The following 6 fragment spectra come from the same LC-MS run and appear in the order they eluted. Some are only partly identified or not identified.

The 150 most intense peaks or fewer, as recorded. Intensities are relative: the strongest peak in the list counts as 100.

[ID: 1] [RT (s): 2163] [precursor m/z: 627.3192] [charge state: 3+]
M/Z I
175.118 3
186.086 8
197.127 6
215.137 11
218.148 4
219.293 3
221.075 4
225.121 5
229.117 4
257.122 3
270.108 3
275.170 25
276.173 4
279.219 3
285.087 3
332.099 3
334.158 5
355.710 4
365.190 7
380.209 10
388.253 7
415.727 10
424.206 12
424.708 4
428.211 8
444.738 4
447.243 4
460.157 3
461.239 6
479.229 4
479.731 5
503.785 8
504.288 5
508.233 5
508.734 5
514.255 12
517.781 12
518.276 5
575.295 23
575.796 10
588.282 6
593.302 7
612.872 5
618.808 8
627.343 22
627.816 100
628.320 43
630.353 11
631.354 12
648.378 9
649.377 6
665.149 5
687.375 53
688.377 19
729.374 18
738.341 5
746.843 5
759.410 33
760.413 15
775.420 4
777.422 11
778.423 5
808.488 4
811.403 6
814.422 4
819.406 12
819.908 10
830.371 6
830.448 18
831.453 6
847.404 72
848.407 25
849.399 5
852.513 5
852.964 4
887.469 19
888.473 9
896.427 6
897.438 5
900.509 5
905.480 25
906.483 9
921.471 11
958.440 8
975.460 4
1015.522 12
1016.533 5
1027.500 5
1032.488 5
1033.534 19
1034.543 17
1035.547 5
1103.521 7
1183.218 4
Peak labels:
mz,ion
218.148,y2+ +AK
275.170,y3+ +G
388.253,y4+ +I
630.353,y6+ +NQ
687.375,y7+ +G
847.404,y8+ +C[Carbamidomethyl]
424.206,y8++
975.460,y9+ +Q
1032.488,y10+ +G
1103.521,y11+ +A
819.406,y15++
777.422,b6+
905.480,b8+ +AG
1033.534,b9+ +Q
746.843,b13++
830.371,y8-NH3+
958.440,y9-NH3+
508.233,y10-NH3++
225.121,b2-H2O+
631.354,b5-H2O+
759.410,b6-H2O+
380.209,b6-H2O++
830.448,b7-H2O+
415.727,b7-H2O++
887.469,b8-H2O+
1015.522,b9-H2O+
588.282,b10-H2O++
738.341,b13-NH3++
215.137,a2+
186.086,int GQ
257.122,int QAG
332.099,int C[Carbamidomethyl]GN
460.157,int QC[Carbamidomethyl]GN
276.173,y3+ iso1
424.708,y8++ iso1
508.734,y10-NH3++ iso1
688.377,y7+ iso1
760.413,b6-H2O+ iso1
778.423,b6+ iso1
819.908,y15++ iso1
831.453,b7-H2O+ iso1
848.407,y8+ iso1
888.473,b8-H2O+ iso1
906.483,b8+ iso1
1016.533,b9-H2O+ iso1
1034.543,b9+ iso1
1035.547,b9+ iso2
Plausible peptides: {"EIVH[Carbamidomethyl]IQAGQC[Carbamidomethyl]GNQIGAK": "35%", "EIVH[Carbamidomethyl]LQAGQC[Carbamidomethyl]GNQIGAK": "35%"}

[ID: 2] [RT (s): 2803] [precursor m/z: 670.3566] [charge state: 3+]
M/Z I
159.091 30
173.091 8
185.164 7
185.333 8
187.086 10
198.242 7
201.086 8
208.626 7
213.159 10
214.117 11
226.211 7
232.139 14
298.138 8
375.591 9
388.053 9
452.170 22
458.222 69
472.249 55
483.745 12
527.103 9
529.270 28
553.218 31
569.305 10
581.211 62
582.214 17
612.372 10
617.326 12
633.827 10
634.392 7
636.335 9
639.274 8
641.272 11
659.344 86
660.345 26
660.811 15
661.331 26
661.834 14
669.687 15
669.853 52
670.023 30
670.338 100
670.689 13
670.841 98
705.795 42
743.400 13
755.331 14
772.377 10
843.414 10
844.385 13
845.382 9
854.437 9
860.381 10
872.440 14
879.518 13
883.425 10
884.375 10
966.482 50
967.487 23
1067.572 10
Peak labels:
mz,ion
472.249,y4+
743.400,y7+ +ATV
872.440,y8+ +E
612.372,b5+
879.518,b8+ +PVA
569.305,b10++ +EE
633.827,b11++ +E
854.437,y8-H2O+
298.138,b2-NH3+
Plausible peptides: {"[Carbamidomethyl]-EKLIAPVAEEEATVPNNK": "20%", "EK[Carbamidomethyl]LIAPVAEEEATVPNNK": "10%", "E[Carbamidomethyl]KLIAPVAEEEATVPNNK": "5%"}

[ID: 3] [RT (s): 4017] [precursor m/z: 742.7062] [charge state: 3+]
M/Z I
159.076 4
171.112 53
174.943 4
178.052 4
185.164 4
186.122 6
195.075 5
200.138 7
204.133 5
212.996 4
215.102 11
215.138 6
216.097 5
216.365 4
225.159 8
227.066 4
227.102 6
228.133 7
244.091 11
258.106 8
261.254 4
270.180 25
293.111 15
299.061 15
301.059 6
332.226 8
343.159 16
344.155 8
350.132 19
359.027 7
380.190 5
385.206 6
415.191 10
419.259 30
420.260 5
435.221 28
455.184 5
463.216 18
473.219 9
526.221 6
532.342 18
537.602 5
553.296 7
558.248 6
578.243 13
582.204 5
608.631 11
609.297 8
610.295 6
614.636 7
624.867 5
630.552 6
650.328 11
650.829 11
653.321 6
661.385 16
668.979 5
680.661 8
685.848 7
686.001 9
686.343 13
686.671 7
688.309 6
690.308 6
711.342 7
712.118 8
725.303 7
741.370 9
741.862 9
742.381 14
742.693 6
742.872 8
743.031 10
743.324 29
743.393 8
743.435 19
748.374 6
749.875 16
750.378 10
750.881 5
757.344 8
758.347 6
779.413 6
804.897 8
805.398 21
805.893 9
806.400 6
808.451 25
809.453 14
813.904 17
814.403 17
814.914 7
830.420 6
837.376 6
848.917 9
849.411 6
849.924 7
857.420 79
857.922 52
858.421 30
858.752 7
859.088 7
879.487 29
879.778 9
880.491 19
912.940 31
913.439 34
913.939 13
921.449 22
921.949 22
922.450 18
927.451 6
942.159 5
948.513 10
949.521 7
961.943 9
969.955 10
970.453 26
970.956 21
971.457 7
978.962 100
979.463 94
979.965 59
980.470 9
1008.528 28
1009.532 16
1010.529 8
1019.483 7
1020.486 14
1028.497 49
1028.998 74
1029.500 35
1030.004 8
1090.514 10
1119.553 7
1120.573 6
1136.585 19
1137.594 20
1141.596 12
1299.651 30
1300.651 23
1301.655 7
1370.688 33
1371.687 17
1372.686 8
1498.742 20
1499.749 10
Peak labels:
mz,ion
204.133,y1+ +K[Carbamidomethyl]
332.226,y2+ +K
419.259,y3+ +S
532.342,y4+ +I
661.385,y5+ +E
808.451,y6+ +F
879.487,y7+ +A
1008.528,y8+ +E
1136.585,y9+ +Q
1299.651,y10+ +Y
650.328,y10++
1370.688,y11+ +A
685.848,y11++
1498.742,y12+ +Q
749.875,y12++
813.904,y13++ +Q
857.420,y14++ +S
921.449,y15++ +Q
978.962,y16++ +D
1028.497,y17++ +V
686.001,y17+++
171.112,b2+ +GI
270.180,b3+ +V
385.206,b4+ +D
927.451,b9+
1090.514,b10+ +Y
186.122,y1-H2O+
1119.553,y9-NH3+
804.897,y13-H2O++
805.398,y13-NH3++
912.940,y15-NH3++
969.955,y16-H2O++
970.453,y16-NH3++
1019.483,y17-H2O++
215.102,int VD
216.097,int QS
244.091,int DQ
258.106,int QE
343.159,int VDQ
344.155,int QSQ
415.191,int SQQA
420.260,y3+ iso1
650.829,y10++ iso1
750.378,y12++ iso1
750.881,y12++ iso2
805.893,y13-NH3++ iso1
806.400,y13-NH3++ iso2
809.453,y6+ iso1
814.403,y13++ iso1
857.922,y14++ iso1
858.421,y14++ iso2
880.491,y7+ iso1
913.439,y15-NH3++ iso1
913.939,y15-NH3++ iso2
921.949,y15++ iso1
922.450,y15++ iso2
970.956,y16-NH3++ iso1
971.457,y16-NH3++ iso2
979.463,y16++ iso1
979.965,y16++ iso2
980.470,y16++ iso3
1009.532,y8+ iso1
1010.529,y8+ iso2
1028.998,y17++ iso1
1029.500,y17++ iso2
1030.004,y17++ iso3
1137.594,y9+ iso1
1300.651,y10+ iso1
1301.655,y10+ iso2
1371.687,y11+ iso1
1372.686,y11+ iso2
1499.749,y12+ iso1
Plausible peptides: {"GIVDQSQQAYQEAFEISKK[Carbamidomethyl]": "70%"}

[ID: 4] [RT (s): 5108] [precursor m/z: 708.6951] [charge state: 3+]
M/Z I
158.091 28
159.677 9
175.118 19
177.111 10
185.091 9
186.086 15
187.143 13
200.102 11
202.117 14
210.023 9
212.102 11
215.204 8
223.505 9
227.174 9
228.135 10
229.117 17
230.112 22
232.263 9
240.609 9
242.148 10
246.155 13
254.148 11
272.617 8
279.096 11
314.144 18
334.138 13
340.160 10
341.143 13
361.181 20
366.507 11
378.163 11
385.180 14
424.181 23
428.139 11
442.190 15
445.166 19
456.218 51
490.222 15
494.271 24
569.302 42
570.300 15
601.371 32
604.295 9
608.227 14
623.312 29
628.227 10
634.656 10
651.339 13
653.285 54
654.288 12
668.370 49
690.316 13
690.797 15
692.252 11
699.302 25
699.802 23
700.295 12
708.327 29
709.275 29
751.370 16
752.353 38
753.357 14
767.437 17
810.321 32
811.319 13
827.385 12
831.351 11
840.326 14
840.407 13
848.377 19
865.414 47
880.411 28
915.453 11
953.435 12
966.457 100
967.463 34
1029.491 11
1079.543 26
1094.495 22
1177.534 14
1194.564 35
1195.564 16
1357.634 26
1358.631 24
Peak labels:
mz,ion
175.118,y1+ +R
246.155,y2+ +A
494.271,y4+ +TF
623.312,y5+ +E
751.370,y6+ +Q
865.414,y7+ +N
966.457,y8+ +T
1079.543,y9+ +I
1194.564,y10+ +D
1357.634,y11+ +Y
186.086,b2+ +[Carbamidomethyl]-GA
314.144,b3+ +Q
385.180,b4+ +A
456.218,b5+ +A
569.302,b6+ +I
668.370,b7+ +V
767.437,b8+ +V
1177.534,y10-NH3+
651.339,b7-NH3+
158.091,a2+
200.102,int AQ
229.117,int DI
279.096,int YD
378.163,int VYD
570.300,b6+ iso1
967.463,y8+ iso1
1195.564,y10+ iso1
1358.631,y11+ iso1
Plausible peptides: {"[Carbamidomethyl]-GAQAAIVVYDITNQETFAR": "75%"}

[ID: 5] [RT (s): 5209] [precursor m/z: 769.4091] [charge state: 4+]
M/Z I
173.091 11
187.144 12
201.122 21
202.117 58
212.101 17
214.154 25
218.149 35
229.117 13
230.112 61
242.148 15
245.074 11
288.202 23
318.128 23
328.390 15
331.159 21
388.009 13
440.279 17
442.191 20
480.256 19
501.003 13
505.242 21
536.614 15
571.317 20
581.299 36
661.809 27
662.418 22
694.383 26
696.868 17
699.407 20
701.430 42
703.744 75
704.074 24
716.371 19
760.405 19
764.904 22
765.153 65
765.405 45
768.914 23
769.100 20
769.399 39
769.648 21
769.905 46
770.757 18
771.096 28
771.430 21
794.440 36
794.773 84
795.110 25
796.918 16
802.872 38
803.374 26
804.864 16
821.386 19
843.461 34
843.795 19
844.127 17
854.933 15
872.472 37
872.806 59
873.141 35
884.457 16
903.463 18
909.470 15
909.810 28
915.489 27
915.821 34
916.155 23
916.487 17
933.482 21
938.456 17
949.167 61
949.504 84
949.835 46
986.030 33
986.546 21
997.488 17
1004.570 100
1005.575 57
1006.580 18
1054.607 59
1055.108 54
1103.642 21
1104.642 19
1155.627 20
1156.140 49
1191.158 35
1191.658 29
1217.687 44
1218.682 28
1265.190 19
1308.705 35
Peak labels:
mz,ion
288.202,y2+ +IR
571.317,y5+ +GPE
699.407,y6+ +K
915.489,y8+ +DT
1054.607,y19++
1155.627,y21++ +SD
1191.158,y22++ +A
794.440,y22+++
843.461,y23+++ +F
872.472,y24+++ +S
949.167,y26+++ +TE
230.112,b2+ +[Carbamidomethyl]-TA
331.159,b3+ +T
212.101,b2-H2O+
442.191,b4-H2O+
202.117,a2+
764.904,precursor-H2O++++
765.153,precursor-NH3++++
769.399,precursor++++
242.148,int AVA
318.128,int TES
765.405,precursor-NH3++++ iso1
769.648,precursor++++ iso1
769.905,precursor++++ iso2
794.773,y22+++ iso1
795.110,y22+++ iso2
843.795,y23+++ iso1
844.127,y23+++ iso2
872.806,y24+++ iso1
873.141,y24+++ iso2
916.487,y8+ iso1
949.504,y26+++ iso1
949.835,y26+++ iso2
1055.108,y19++ iso1
1191.658,y22++ iso1
Plausible peptides: {"[Carbamidomethyl]-TATESFASDPILYRPVAVALDTKGPEIR": "40%"}

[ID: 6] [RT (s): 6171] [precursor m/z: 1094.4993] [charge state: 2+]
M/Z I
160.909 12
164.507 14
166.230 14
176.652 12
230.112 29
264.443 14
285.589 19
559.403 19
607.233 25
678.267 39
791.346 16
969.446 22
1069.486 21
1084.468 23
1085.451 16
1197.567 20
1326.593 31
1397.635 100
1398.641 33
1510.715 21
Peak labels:
mz,ion
969.446,y8+
1084.468,y9+ +D
1197.567,y10+ +L
1326.593,y11+ +E
1397.635,y12+ +A
1510.715,y13+ +I
230.112,b2+ +[Carbamidomethyl]-TA
607.233,b5+ +FDD
678.267,b6+ +A
791.346,b7+ +I
1398.641,y12+ iso1
Plausible peptides: {"[Carbamidomethyl]-TAFDDAIAELDTLNEDSYK": "40%"}

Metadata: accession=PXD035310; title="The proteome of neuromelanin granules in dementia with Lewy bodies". This one is from Homo sapiens. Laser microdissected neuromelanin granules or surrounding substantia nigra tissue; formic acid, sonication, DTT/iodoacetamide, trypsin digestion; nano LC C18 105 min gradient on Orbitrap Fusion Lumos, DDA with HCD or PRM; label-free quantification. Proteins were subjected to digestion with trypsin. Acquisition details: instrument Orbitrap Fusion Lumos, fragmentation HCD.